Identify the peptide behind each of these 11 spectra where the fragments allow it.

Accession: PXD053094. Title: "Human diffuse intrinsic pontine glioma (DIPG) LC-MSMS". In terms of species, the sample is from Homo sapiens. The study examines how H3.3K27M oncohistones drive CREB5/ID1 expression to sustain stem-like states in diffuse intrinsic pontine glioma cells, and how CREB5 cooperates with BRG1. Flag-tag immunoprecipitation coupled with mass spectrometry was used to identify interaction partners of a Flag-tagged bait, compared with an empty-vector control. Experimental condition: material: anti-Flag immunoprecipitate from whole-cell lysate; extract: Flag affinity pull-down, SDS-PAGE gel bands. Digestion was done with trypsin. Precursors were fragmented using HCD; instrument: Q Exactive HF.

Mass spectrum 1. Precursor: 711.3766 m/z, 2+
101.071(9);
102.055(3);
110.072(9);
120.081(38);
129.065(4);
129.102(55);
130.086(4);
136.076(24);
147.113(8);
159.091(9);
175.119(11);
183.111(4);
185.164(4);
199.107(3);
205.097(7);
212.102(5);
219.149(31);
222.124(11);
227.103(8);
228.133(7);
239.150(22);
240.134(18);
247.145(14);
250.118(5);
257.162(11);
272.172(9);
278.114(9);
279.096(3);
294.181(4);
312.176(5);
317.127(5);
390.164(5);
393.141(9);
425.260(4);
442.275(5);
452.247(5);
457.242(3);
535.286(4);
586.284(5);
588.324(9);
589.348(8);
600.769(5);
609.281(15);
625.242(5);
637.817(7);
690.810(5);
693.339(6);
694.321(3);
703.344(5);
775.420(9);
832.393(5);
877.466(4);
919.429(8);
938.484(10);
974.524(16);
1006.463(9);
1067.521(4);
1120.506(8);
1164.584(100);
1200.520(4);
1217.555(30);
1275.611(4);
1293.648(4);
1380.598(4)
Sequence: KQPEYWFAVPR as its M+1 isotope (99%)
Cleavages seen: 8 of 10
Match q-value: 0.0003
What each peak is:
* 101.07 = immonium Q
* 102.06 = immonium E
* 120.08 = immonium F
* 136.08 = immonium Y
* 159.09 = immonium W
* 175.12 = y1
* 199.11 = internal PE-CO
* 227.10 = internal PE
* 239.15 = b2-H2O
* 240.13 = b2-NH3
* 257.16 = b2
* 272.17 = y2
* 390.16 = internal PEY
* 442.28 = y4
* 589.35 = y5
* 637.82 = y10-H2O^2
* 775.42 = y6
* 832.39 = b6
* 938.48 = y7
* 1067.52 = y8
* 1164.58 = y9
* 1275.61 = y10-NH3

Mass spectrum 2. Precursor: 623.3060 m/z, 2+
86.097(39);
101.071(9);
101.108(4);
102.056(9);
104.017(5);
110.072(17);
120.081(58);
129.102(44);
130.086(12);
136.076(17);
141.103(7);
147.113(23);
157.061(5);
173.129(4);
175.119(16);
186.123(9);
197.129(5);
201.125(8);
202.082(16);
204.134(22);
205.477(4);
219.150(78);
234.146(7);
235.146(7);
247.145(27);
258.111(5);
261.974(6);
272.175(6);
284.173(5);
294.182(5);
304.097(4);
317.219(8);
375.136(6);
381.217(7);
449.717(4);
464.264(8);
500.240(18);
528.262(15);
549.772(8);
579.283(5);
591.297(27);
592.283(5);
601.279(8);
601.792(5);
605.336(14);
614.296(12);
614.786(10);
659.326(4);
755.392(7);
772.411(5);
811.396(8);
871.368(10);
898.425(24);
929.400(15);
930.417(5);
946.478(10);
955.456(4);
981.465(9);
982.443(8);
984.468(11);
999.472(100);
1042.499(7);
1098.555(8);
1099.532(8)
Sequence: FVTSNTQELGK, carrying a sodium ion in place of a proton (+21.982 Da) at an undetermined site (90%)
What each peak is:
* 86.10 = immonium L/I
* 101.07 = immonium Q
* 101.11 = immonium K
* 120.08 = immonium F
* 129.10 = y1-H2O
* 130.09 = y1-NH3
* 147.11 = y1
* 173.13 = internal VT-CO
* 186.12 = y2-H2O
* 201.13 = internal VT
* 202.08 = internal SN
* 204.13 = y2
* 219.15 = a2
* 247.15 = b2
* 317.22 = y3
* 449.72 = y8^2
* 500.24 = y9^2
* 549.77 = y10^2
* 579.28 = y5-NH3
* 811.40 = y7
* 898.43 = y8
* 929.40 = b8
* 981.47 = y9-H2O
* 982.44 = y9-NH3
* 999.47 = y9

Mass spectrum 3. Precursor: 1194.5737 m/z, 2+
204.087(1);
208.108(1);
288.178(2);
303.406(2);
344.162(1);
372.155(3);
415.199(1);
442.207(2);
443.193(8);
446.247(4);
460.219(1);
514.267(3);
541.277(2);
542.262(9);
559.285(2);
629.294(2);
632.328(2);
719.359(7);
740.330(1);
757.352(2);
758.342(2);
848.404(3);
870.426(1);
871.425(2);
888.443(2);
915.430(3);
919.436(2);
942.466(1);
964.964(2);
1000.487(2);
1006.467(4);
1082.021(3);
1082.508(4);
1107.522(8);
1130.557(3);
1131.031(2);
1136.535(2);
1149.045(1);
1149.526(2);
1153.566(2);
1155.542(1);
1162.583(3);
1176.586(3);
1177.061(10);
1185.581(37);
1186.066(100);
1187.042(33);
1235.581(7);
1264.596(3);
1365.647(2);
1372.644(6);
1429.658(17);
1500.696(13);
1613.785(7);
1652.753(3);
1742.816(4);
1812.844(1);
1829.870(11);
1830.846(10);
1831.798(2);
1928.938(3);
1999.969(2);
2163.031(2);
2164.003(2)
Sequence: unidentified

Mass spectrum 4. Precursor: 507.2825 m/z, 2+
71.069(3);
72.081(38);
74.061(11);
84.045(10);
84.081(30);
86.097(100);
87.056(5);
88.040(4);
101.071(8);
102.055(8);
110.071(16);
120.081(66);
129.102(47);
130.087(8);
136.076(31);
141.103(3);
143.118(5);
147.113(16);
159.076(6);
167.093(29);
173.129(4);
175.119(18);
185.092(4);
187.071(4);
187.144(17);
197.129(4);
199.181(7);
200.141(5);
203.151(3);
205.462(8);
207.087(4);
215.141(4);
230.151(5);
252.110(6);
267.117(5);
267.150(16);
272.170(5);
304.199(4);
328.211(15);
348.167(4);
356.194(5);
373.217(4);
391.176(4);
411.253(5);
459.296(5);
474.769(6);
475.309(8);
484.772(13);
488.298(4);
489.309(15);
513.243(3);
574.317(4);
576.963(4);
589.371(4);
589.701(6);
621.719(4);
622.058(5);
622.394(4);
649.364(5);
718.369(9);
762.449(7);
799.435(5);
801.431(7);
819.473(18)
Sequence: (+57.02)-HGLYLPTR (70%)
What each peak is:
* 74.06 = immonium T
* 86.10 = immonium L/I
* 110.07 = immonium H
* 136.08 = immonium Y
* 167.09 = a1
* 175.12 = y1
* 252.11 = b2
* 356.19 = y3-NH3
* 373.22 = y3
* 649.36 = y5
* 762.45 = y6
* 819.47 = y7

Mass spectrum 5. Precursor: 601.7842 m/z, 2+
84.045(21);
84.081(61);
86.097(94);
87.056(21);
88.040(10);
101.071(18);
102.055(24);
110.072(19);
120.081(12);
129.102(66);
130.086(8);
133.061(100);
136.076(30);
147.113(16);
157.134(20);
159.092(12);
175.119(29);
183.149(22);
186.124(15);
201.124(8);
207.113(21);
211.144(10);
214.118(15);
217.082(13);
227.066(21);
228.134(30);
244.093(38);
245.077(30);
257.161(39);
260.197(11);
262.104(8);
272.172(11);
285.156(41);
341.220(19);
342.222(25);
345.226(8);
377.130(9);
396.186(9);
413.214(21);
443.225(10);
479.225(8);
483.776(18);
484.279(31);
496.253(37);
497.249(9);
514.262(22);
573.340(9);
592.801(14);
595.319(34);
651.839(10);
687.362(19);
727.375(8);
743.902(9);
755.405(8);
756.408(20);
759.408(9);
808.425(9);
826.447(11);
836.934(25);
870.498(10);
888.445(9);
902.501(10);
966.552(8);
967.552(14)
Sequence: (+57.02)-NLQTVNVDEN (70%)
What each peak is:
* 84.05 = immonium E-H2O
* 86.10 = immonium L/I
* 87.06 = immonium N
* 88.04 = immonium D
* 101.07 = immonium Q
* 102.06 = immonium E
* 133.06 = y1
* 244.09 = y2-H2O
* 245.08 = y2-NH3
* 257.16 = a2
* 262.10 = y2
* 285.16 = b2
* 377.13 = y3
* 396.19 = b3-NH3
* 413.21 = b3
* 443.23 = internal QTVN
* 496.25 = b4-H2O
* 514.26 = b4
* 595.32 = b5-H2O
* 727.38 = b6
* 808.43 = b7-H2O
* 826.45 = b7

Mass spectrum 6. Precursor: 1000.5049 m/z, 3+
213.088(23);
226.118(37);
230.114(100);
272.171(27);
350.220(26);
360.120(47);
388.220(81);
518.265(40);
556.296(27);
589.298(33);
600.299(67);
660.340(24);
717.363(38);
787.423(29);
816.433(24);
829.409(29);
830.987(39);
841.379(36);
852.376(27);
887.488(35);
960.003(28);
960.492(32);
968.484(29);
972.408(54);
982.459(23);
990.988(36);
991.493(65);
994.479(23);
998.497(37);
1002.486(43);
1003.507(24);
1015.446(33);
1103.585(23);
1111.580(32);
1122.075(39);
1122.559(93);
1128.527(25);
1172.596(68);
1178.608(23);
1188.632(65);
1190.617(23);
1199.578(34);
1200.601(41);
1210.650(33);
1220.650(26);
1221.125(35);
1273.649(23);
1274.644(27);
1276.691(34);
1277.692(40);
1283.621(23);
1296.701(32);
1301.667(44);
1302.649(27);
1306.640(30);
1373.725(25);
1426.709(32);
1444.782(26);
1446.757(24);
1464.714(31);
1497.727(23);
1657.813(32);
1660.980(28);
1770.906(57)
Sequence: (+43.01)-MEGAKPTLQLVYQAVQALYHDPDPSGK (25%)
What each peak is:
* 388.22 = y4
* 600.30 = y6
* 852.38 = y8
* 982.46 = b9-NH3
* 1015.45 = y9
* 1128.53 = y10
* 1199.58 = y11
* 1200.60 = b21^2
* 1306.64 = b23^2
* 1426.71 = y13
* 1497.73 = y14

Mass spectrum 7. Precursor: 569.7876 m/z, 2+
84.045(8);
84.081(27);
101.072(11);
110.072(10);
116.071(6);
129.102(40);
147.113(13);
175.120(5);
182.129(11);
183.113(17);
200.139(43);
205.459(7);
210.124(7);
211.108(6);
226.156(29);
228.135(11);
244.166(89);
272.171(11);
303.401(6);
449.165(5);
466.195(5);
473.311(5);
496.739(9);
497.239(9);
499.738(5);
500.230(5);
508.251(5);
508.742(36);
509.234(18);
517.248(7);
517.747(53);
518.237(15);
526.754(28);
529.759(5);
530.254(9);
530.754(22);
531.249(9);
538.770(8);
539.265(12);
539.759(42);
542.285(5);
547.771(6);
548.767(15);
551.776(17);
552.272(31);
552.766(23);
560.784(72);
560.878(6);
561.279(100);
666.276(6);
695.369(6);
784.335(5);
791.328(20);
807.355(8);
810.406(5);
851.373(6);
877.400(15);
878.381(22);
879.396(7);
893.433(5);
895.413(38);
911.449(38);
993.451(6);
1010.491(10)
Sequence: QVTDAETKPK with a sodium ion in place of a proton (+21.982 Da); the site is not settled (90%)
What each peak is:
* 84.05 = immonium E-H2O
* 84.08 = immonium K-NH3
* 101.07 = a1
* 129.10 = y1-H2O
* 147.11 = y1
* 200.14 = a2
* 210.12 = b2-H2O
* 211.11 = b2-NH3
* 226.16 = y2-H2O
* 228.14 = b2
* 244.17 = y2
* 449.17 = b4-NH3
* 466.20 = b4
* 473.31 = y4
* 496.74 = b9^2
* 497.24 = y9-NH3^2
* 560.78 = p-H2O^2
* 561.28 = p-NH3^2
* 666.28 = b6
* 810.41 = y7
* 877.40 = b8-H2O
* 878.38 = b8-NH3
* 893.43 = y8-H2O
* 895.41 = b8
* 911.45 = y8

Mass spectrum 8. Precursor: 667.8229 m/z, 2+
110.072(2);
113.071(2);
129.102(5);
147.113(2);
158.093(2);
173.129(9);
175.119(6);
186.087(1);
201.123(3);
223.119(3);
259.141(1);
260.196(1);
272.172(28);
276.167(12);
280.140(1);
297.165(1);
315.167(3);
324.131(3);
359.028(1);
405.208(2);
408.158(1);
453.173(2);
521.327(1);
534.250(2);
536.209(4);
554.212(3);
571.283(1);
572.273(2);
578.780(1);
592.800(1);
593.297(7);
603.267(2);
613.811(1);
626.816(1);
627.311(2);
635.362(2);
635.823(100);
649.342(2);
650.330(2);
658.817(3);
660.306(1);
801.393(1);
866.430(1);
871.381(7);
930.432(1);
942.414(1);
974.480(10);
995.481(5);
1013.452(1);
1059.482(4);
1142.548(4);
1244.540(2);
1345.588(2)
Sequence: (+57.02)-M(+15.99)RPLTEEETR (70%)
What each peak is:
* 158.09 = y1-NH3
* 175.12 = y1
* 259.14 = y2-NH3
* 276.17 = y2
* 297.17 = b2-CH4SO
* 405.21 = y3
* 534.25 = y4
* 635.82 = p-CH4SO^2
* 658.82 = p-H2O^2
* 801.39 = b6
* 930.43 = b7
* 974.48 = y8
* 995.48 = b8-CH4SO
* 1059.48 = b8

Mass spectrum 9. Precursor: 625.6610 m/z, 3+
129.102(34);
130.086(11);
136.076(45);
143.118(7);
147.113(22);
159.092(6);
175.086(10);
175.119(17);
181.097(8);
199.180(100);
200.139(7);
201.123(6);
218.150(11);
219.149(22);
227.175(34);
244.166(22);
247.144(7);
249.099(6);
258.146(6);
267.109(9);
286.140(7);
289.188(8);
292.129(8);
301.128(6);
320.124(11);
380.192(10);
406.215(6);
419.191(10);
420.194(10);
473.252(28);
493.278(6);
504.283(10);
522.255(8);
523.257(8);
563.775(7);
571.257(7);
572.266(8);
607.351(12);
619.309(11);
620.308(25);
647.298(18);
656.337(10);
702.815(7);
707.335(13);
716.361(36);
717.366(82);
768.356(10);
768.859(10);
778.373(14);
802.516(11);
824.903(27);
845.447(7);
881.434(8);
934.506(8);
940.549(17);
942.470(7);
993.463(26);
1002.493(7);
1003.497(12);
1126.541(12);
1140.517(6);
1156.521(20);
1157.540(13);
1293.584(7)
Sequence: LIILEHYSQASEW(+15.99)AAK (75%)
What each peak is:
* 129.10 = y1-H2O
* 130.09 = y1-NH3
* 136.08 = immonium Y
* 147.11 = y1
* 159.09 = immonium W
* 199.18 = a2
* 200.14 = y2-H2O
* 201.12 = y2-NH3
* 218.15 = y2
* 227.18 = b2
* 249.10 = internal EH-H2O
* 267.11 = internal EH
* 289.19 = y3
* 301.13 = internal HY
* 380.19 = internal LEH
* 473.25 = y4-H2O
* 493.28 = internal ILEH
* 620.31 = y5
* 647.30 = y11^2
* 702.82 = y12-H2O^2
* 707.34 = y6
* 768.36 = y13^2
* 768.86 = y13^2 13C
* 778.37 = y7
* 824.90 = y14^2
* 881.43 = y15^2
* 993.46 = y9
* 1156.52 = y10
* 1293.58 = y11

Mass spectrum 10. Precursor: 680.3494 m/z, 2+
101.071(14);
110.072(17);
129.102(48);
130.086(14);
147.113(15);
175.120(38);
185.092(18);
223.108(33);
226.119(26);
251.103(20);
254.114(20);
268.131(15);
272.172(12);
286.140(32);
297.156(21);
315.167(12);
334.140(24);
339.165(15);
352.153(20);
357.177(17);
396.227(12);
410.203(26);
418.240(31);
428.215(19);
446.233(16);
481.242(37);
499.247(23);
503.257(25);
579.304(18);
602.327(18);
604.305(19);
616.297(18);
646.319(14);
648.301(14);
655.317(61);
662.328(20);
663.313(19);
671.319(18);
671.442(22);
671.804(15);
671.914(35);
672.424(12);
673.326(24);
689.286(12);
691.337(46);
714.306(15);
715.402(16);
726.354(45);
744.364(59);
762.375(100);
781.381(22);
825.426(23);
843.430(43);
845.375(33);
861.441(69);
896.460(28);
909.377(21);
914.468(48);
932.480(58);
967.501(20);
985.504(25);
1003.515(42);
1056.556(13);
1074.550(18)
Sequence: T(-18.01)TTAAAVASTGPSSR (35%); alternatively TT(-18.01)TAAAVASTGPSSR (35%); alternatively TTT(-18.01)AAAVASTGPSSR (15%)
What each peak is, assuming the first:
* 175.12 = y1
* 185.09 = b2
* 268.13 = b3-H2O
* 286.14 = b3
* 315.17 = internal TAAA
* 339.17 = b4-H2O
* 357.18 = b4
* 410.20 = b5-H2O
* 428.22 = b5
* 446.23 = y4
* 481.24 = b6-H2O
* 499.25 = b6
* 503.26 = y5
* 579.30 = y13-H2O^2
* 604.31 = y6
* 673.33 = y7-H2O
* 691.34 = y7
* 744.36 = y8-H2O
* 762.38 = y8
* 843.43 = y9-H2O
* 861.44 = y9
* 932.48 = y10
* 985.50 = y11-H2O
* 1003.52 = y11
* 1074.55 = y12

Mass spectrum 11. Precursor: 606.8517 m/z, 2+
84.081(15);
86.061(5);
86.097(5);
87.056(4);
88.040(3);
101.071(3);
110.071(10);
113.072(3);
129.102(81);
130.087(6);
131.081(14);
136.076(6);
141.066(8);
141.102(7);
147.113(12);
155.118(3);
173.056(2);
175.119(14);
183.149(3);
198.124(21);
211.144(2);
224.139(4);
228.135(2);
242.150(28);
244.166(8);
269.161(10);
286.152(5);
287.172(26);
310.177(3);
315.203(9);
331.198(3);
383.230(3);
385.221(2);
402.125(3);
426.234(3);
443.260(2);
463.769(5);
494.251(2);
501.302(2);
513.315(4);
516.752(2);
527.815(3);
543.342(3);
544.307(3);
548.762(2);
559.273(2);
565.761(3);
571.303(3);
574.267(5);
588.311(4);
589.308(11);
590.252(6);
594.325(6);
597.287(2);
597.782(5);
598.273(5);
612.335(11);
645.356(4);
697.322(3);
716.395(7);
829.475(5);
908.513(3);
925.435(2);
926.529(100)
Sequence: (+57.02)-TKPLATTQPAK (85%)
Cleavages seen: 9 of 10
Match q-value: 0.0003
What each peak is:
* 84.08 = immonium K-NH3
* 86.10 = immonium L/I
* 101.07 = immonium Q
* 129.10 = y1-H2O
* 130.09 = y1-NH3
* 131.08 = a1
* 147.11 = y1
* 269.16 = b2-H2O
* 287.17 = b2
* 315.20 = y3
* 383.23 = internal PLAT
* 426.23 = y4-NH3
* 443.26 = y4
* 463.77 = y9^2
* 527.82 = y10^2
* 544.31 = y5
* 612.34 = internal PLATTQ
* 645.36 = y6
* 716.40 = y7
* 829.48 = y8
* 908.51 = y9-H2O
* 926.53 = y9